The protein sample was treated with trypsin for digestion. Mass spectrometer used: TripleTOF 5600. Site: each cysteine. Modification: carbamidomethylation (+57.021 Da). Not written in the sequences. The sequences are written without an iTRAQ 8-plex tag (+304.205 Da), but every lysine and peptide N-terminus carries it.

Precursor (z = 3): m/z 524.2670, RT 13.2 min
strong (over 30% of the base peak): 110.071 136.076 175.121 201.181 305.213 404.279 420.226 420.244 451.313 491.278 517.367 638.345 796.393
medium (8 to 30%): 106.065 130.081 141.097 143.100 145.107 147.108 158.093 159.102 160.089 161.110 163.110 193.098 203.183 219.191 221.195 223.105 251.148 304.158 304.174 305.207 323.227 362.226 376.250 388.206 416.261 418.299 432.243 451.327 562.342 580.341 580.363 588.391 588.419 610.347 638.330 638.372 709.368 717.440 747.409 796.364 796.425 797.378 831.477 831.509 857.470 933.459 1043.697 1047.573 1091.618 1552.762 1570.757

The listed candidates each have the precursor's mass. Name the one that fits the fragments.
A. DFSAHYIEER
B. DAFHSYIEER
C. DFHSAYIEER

B fits best. The b and y ions that match come to 3 for A, 8 for B and 3 for C.

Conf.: secure
Interpreted peaks: 110.071 is immonium H, 136.076 is immonium Y, 420.244 is b1, 491.278 is b2, 796.393 is y6, 638.345 is b3, 175.121 is y1, 305.213 is tag ion, 304.158 is y2, 610.347 is a3, 158.093 is y1-NH3, 709.368 is y5, 388.206 is b4++, 933.459 is y7